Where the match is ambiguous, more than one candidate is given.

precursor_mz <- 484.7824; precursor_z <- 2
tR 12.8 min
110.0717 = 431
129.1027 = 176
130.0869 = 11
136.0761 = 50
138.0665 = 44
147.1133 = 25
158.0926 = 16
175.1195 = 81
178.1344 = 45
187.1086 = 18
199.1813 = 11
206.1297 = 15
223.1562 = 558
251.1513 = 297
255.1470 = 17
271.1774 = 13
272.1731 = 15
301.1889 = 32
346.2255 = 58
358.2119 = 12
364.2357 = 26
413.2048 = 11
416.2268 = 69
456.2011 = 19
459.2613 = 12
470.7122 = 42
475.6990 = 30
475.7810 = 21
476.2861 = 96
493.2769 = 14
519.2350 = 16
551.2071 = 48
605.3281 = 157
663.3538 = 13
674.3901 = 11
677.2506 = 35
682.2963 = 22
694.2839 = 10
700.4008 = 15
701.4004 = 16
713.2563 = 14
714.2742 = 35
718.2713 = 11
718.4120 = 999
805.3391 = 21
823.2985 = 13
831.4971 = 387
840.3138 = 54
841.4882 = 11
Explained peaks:
* 718.4120 = y6
* 223.1562 = a2
* 110.0717 = imm H
* 831.4971 = y7
* 251.1513 = b2
* 605.3281 = y5
* 476.2861 = y4
* 175.1195 = y1
* 346.2255 = b3-H2O
* 364.2357 = b3
* 475.7810 = p-H2O++
* 158.0926 = y1-NH3
* 700.4008 = y6-H2O
* 493.2769 = b4
* 271.1774 = y2-NH3
* 663.3538 = b6-H2O
* 358.2119 = y3-NH3
* 459.2613 = y4-NH3
Possible peptides: {"HIIETSLR": 0.99}
PTMs: none
Intensity explained: 77%
Backbone bonds with an ion: 5 of 7
Source protein: Dihydroorotase (pyrC, Q727F3)
Taxon: Nitratidesulfovibrio vulgaris
Precursor neutral mass: 967.550 Da
Residues whose order the peaks leave open: T5-L7

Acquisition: Organisms in this study: Nitratidesulfovibrio vulgaris str. Hildenborough and Methanococcus maripaludis S2. Sample conditions: material: whole cells; medium: CCMA medium, anaerobic, 37 °C; time: stationary phase. The sample was digested using trypsin. Acquisition: HCD on Orbitrap Exploris 480.